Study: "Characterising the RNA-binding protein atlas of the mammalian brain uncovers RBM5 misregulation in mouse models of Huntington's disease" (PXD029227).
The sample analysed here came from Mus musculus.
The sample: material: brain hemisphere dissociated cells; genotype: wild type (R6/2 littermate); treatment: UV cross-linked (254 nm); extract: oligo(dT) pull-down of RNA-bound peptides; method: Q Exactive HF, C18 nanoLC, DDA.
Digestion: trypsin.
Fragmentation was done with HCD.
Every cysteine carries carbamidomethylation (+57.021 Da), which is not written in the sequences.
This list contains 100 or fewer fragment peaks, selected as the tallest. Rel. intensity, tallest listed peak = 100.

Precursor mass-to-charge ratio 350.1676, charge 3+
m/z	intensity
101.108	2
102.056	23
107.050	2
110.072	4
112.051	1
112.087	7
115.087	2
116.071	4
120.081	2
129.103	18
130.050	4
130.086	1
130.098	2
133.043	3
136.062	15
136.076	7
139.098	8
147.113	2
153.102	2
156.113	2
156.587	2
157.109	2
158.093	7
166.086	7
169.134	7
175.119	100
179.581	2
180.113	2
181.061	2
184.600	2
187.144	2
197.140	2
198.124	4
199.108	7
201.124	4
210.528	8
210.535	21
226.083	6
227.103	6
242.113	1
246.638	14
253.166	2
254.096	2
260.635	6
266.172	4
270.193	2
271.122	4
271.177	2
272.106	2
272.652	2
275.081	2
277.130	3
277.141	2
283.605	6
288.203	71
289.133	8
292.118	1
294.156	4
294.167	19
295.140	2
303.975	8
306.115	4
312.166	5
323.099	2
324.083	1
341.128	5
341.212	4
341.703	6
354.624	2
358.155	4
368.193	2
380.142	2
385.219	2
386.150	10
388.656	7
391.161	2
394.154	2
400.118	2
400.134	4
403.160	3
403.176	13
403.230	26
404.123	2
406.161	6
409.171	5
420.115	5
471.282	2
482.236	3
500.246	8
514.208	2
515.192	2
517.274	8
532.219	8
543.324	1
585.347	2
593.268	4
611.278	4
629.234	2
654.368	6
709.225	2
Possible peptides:
1. KCNENDIR, probability 99%
Modified residues: only the fixed ones
Cleavages seen: 6 of 7
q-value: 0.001
Protein: CUGBP Elav-like family member 2 (Celf2, Q9Z0H4)
Protein positions: 142-149
Taxon: Mus musculus
Annotation:
175.119,y(1)
288.203,y(2)
403.230,y(3)
102.056,imm E
403.176,b(3)
386.150,b(3)-NH3
517.274,y(4)
532.219,b(4)
289.133,b(2)
500.246,y(4)-NH3
158.093,y(1)-NH3
112.087,imm R-NH3
271.122,b(2)-H2O
133.043,imm C(cam)
101.108,a(1)
271.177,y(2)-NH3
629.234,b(5)-NH3
275.081,internal CN
385.219,y(3)-H2O
404.123,internal CNE
272.106,b(2)-NH3
515.192,b(4)-NH3
514.208,b(4)-H2O
270.193,y(2)-H2O
157.109,y(1)-H2O